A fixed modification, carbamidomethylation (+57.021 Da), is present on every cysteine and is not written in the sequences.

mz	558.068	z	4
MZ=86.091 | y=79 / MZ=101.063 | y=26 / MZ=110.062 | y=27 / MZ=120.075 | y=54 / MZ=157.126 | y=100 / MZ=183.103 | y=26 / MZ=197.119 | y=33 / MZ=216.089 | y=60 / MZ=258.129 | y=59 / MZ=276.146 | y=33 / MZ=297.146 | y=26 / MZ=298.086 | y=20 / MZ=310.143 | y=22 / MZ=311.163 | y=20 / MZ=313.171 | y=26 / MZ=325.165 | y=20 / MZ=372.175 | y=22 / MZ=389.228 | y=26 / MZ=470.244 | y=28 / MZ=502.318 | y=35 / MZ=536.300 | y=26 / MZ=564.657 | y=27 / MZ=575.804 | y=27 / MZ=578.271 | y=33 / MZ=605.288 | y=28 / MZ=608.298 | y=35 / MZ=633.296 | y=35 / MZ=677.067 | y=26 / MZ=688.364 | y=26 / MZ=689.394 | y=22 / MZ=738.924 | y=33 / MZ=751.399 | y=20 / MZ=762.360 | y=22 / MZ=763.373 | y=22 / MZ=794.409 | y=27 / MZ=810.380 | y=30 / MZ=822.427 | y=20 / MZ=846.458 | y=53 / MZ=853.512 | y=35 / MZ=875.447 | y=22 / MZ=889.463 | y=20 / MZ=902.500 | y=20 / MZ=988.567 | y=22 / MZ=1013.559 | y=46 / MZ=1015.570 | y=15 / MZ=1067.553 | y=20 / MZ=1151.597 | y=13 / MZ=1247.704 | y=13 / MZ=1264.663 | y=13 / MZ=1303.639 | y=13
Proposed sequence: AIQLLSQVLLHCHTLLLEK (prob. 90%)
PTMs: only the fixed ones
Molecular formula: C101H173N27O27S
Explained intensity: 11%
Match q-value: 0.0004
Source protein: MMS19 nucleotide excision repair protein homolog (MMS19, Q96T76)
Protein positions: 68-86
Organism: Homo sapiens
Neutral mass: 2228.243 Da
Ion assignments:
502.318	y4
575.804	y9 2+
853.512	b8
902.500	y15 2+
1013.559	y8

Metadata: Organism(s): Homo sapiens. Sample conditions: strain: induced pluripotent stem cell line 606A1, passage 46; material: cell lysate. Proteolysis was carried out with trypsin. The mass spectrometer was TripleTOF 5600.